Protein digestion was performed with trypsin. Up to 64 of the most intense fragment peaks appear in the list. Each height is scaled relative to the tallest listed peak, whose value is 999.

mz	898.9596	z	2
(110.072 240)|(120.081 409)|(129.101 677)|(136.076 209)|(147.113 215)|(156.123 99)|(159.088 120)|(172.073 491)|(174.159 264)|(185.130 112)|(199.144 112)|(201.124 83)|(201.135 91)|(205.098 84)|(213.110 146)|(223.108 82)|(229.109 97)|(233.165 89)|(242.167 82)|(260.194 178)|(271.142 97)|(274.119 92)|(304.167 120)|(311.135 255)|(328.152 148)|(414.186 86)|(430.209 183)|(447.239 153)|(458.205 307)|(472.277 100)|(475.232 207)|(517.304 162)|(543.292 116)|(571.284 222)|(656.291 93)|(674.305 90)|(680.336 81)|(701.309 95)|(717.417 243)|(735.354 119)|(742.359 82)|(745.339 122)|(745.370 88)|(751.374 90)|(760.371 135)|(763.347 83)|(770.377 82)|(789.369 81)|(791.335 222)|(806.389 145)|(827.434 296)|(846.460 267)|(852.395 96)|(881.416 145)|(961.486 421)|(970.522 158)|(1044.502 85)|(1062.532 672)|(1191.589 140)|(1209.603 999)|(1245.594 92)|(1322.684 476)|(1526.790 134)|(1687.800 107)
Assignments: [(147.113, "y1 +K"), (260.194, "y2 +I"), (517.304, "y4 +QE"), (717.417, "y6 +SL"), (846.460, "y7 +E"), (961.486, "y8 +N[Deamidated]"), (1062.532, "y9 +T"), (1209.603, "y10 +F"), (1322.684, "y11 +I"), (1526.790, "y13 +GF"), (172.073, "b2 +GN"), (271.142, "b3 +V"), (475.232, "b5 +GF"), (1044.502, "y9-H2O"), (1191.589, "y10-H2O"), (311.135, "b4-NH3"), (458.205, "b5-NH3"), (571.284, "b6-NH3"), (447.239, "a5"), (201.124, "internal-SL"), (205.098, "internal-GF"), (304.167, "internal-VGF"), (120.081, "Imm-F")]
Likeliest peptide: GNVGFIFTN[Deamidated]ESLQEIK
Confidence: 99%
Other possibilities: none close
Monoisotopic mass: 1795.8992 Da
Precursor error: +3.0 ppm
Share of listed intensity explained: 53%
Cleavages seen: 11 of 15
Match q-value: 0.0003
Precursor neutral mass: 1795.905 Da